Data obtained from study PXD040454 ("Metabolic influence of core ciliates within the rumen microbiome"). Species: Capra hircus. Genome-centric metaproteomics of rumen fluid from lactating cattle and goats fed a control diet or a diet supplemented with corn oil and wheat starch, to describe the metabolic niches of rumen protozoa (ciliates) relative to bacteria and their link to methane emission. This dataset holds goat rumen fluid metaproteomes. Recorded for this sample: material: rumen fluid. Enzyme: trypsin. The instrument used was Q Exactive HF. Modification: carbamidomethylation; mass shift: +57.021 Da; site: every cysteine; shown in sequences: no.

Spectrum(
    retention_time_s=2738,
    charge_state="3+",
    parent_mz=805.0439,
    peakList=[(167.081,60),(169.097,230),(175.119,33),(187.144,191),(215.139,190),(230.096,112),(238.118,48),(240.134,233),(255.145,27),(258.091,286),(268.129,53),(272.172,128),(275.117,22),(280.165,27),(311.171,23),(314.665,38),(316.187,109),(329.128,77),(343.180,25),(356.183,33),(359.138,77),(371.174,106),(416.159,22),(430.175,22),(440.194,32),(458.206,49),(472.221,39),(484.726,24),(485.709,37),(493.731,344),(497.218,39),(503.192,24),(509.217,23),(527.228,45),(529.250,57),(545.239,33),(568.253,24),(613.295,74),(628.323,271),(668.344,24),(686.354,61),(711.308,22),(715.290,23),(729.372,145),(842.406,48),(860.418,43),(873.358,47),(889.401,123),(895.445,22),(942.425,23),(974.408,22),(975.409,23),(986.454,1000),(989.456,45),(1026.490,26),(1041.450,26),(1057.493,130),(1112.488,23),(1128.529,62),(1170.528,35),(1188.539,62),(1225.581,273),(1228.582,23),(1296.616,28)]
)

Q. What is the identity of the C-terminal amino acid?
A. R (arginine).

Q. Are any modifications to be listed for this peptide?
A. No modification to report.

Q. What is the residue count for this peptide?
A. 22 residues in total.

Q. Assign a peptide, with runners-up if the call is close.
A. TITPCISSPCAPAAPCTPCVPR
Estimated probability: 99%
Alternative assignments: n/a

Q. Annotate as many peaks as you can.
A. 169.10 -> int AP | 175.12 -> y_1 | 187.14 -> a_2 | 215.14 -> b_2 | 230.10 -> int PC-CO | 240.13 -> int APA | 255.15 -> y_2-NH3 | 258.09 -> int PC | 272.17 -> y_2 | 311.17 -> int APAA | 314.67 -> y_5(2+) | 316.19 -> b_3 | 329.13 -> int PCA | 356.18 -> y_6-H2O(2+) | 359.14 -> int TPC | 371.17 -> int PCI | 416.16 -> int SPCA | 430.18 -> int APCT | 458.21 -> int PCIS | 472.22 -> int ITPC | 484.73 -> y_8-H2O(2+) | 493.73 -> y_8(2+) | 497.22 -> int PCAPA | 529.25 -> y_9(2+) | 545.24 -> int PCISS | 568.25 -> int PCAPAA | 613.30 -> y_11(2+) | 628.32 -> y_5 | 668.34 -> b_6-H2O | 686.35 -> b_6 | 715.29 -> int PCTPCV | 729.37 -> y_6 | 842.41 -> b_8-H2O | 860.42 -> b_8 | 889.40 -> y_7 | 986.45 -> y_8 | 1057.49 -> y_9 | 1128.53 -> y_10 | 1170.53 -> b_11-H2O | 1188.54 -> b_11 | 1225.58 -> y_11 | 1296.62 -> y_12

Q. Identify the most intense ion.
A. The identity of the m/z 986.454 peak is y_8: the last 8 residues (PCTPCVPR), charge 1+.

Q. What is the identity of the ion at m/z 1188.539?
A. The signal at m/z 1188.539 corresponds to b_11, namely the first 11 residues (TITPCISSPCA), charge 1+.

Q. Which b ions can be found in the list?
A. b2, b3, b6, b8 and b11.

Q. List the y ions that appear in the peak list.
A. y1, y2, y5, y6, y7, y8, y9, y10, y11 and y12.